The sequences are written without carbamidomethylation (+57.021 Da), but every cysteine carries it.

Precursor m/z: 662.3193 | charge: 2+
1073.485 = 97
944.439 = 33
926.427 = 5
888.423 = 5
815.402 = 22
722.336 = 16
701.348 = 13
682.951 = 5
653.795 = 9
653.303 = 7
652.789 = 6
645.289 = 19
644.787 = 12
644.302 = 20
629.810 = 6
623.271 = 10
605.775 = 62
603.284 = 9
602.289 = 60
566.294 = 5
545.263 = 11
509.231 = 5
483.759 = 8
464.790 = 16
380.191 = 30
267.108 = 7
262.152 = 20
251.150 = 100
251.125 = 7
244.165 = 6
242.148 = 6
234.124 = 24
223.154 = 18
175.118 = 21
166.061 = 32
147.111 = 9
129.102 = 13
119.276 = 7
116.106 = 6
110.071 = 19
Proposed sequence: LHEENVGPGESR (prob. 0.99)
Modified residues: none
Formula: C54H86N18O21
Calculated mass: 1322.6215 Da
Intensity explained: 72%
Bond coverage: 9 of 11
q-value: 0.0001
From protein: C3H1-type domain-containing protein (Mp_1g09040, A0AAF6AN51)
Position in protein: 190-201
Organism: Marchantia polymorpha
Measured neutral mass: 1322.624 Da
Order not shown by the fragments: P8-E10
Fragment annotation:
b(2)+	251.150
y(10)+	1073.485
y(11)++	605.775
y(6)+	602.289
y(9)+	944.439
b(3)+	380.191
y(8)+	815.402
y(1)+	175.118
y(2)+	262.152
immonium H	110.071
a(2)+	223.154
b(6)+	722.336
y(7)+	701.348
y(5)+	545.263
b(5)+	623.271
precursor-NH3++	653.795
precursor-H2O++	653.303
int. HE	267.108
y(9)-H2O+	926.427
b(4)+	509.231

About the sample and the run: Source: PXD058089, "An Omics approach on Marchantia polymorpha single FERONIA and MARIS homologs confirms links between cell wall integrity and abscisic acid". Taxon: Marchantia polymorpha. Sample conditions: run type: fraction series; material: thallus with rhizoids; pooled conditions: Tak-1, Tak-2, Mpfer-1, Mpmri-1; extract: strong cation exchange fractionation; fraction: SCX fraction 7. Enzyme used for proteolysis: trypsin. How were the spectra acquired? On Q Exactive Plus, using HCD.